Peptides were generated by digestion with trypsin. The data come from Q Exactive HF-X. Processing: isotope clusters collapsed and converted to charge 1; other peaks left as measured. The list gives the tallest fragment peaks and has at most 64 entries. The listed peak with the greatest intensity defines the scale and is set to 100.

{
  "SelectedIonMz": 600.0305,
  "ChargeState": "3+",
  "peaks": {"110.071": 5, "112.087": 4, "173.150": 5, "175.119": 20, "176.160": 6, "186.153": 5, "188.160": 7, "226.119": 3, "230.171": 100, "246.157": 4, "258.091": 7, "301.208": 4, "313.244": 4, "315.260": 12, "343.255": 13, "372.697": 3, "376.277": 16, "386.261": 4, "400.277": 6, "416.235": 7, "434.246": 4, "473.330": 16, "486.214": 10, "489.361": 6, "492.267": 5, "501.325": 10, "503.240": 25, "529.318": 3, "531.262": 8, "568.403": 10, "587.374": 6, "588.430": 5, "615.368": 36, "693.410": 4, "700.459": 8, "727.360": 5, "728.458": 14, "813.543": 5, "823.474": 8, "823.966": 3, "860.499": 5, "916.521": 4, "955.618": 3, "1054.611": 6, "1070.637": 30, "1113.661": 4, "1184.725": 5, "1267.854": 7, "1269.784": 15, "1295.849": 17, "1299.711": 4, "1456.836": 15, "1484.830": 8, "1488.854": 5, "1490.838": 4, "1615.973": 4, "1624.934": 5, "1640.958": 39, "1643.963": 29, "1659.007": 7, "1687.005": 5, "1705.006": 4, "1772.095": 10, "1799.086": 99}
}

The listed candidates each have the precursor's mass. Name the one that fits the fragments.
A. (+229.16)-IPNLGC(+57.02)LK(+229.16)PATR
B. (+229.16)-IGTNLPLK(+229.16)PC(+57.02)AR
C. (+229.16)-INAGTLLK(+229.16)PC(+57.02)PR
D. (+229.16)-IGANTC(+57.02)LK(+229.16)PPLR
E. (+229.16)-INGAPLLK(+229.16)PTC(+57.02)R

Candidate B, (+229.16)-IGTNLPLK(+229.16)PC(+57.02)AR.

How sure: 0.99
Marked peaks:
112.09 imm R-NH3
175.12 y1
230.17 intact tag
246.16 y2
315.26 a1
343.26 b1
400.28 b2
473.33 a3
486.21 y4-NH3
501.33 b3
503.24 y4
568.40 PLK(+229.16) internal
587.37 a4
615.37 b4
700.46 a5
728.46 b5
860.50 y5
1070.64 y7
1267.85 a8
1295.85 b8